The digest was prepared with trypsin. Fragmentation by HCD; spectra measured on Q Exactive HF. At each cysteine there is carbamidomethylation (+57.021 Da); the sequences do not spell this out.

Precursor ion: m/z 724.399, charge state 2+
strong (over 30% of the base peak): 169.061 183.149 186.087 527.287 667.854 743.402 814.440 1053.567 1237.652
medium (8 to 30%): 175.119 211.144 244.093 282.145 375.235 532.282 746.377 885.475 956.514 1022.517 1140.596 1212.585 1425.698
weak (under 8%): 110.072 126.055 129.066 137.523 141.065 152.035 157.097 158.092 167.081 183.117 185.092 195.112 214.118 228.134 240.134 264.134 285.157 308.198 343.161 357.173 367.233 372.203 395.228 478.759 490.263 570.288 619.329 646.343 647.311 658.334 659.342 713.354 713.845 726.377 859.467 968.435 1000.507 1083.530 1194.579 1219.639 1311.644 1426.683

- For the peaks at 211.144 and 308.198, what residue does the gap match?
  The gap amounts to 97.054; the matching residue is proline (P) at residue mass 97.053.

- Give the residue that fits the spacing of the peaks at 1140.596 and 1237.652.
  The gap amounts to 97.056; the matching residue is proline (P) at residue mass 97.053.

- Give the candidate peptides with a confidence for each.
  LPPSPPIVDTAQGR
Confidence: very high

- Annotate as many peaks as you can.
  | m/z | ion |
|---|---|
| 157.097 | internal PS-28 |
| 158.092 | y1-17 |
| 167.081 | internal PS-18 |
| 175.119 | y1 |
| 183.149 | a2 |
| 185.092 | internal PS |
| 186.087 | internal QG |
| 195.112 | internal PP |
| 211.144 | b2 |
| 264.134 | internal PPS-18 |
| 282.145 | internal PPS |
| 308.198 | b3 |
| 367.233 | a4 |
| 395.228 | b4 |
| 478.759 | y9^2 |
| 527.287 | y10^2 |
| 532.282 | y5 |
| 619.329 | y12^2 |
| 647.311 | y6 |
| 659.342 | y13-17^2 |
| 667.854 | y13^2 |
| 746.377 | y7 |
| 859.467 | y8 |
| 956.514 | y9 |
| 1053.567 | y10 |
| 1140.596 | y11 |
| 1219.639 | y12-18 |
| 1237.652 | y12 |

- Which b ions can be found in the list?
  b2, b3 and b4.